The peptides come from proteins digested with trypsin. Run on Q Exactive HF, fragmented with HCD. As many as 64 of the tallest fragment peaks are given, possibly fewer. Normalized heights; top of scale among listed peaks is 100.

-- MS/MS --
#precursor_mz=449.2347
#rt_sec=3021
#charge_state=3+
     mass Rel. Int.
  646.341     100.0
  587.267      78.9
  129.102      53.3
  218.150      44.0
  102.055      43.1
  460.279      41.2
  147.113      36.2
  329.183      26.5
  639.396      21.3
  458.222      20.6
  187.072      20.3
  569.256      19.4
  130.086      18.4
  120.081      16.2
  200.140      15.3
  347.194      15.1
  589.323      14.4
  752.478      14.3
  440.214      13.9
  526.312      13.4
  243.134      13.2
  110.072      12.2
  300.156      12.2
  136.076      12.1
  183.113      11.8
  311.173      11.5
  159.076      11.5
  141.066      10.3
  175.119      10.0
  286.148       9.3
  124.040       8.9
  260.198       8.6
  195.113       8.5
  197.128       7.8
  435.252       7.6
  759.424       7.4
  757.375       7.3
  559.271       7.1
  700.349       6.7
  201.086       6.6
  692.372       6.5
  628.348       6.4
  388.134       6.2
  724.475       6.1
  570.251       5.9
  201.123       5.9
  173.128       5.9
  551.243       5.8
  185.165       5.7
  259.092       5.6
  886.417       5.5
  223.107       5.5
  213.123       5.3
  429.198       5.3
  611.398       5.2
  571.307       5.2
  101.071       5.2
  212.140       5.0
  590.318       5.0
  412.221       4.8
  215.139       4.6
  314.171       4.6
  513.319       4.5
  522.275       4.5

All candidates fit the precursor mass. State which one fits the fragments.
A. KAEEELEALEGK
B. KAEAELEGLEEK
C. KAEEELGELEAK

Selected: C, KAEEELGELEAK. Matched b and y ions by option: 8 for A, 3 for B and 14 for C.

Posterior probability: 0.99
Fragment matches: {"y1": 147.113, "y2": 218.150, "y3": 347.194, "y4": 460.279, "y5": 589.323, "y6": 646.341, "y7": 759.424, "b2": 200.140, "b3": 329.183, "b4": 458.222, "b5": 587.267, "b6": 700.349, "b7": 757.375, "b8": 886.417, "y1-H2O": 129.102, "y1-NH3": 130.086, "y2-NH3": 201.123, "y5-H2O": 571.307, "b2-NH3": 183.113, "b3-H2O": 311.173, "b4-H2O": 440.214, "b5-H2O": 569.256, "a5": 559.271, "int GE-CO": 159.076, "int GE": 187.072, "int AE": 201.086, "int EL-CO": 215.139, "int EL": 243.134, "int EE": 259.092, "int ELG": 300.156, "int LEA": 314.171, "int EEE": 388.134, "int EELG": 429.198, "E immonium": 102.055}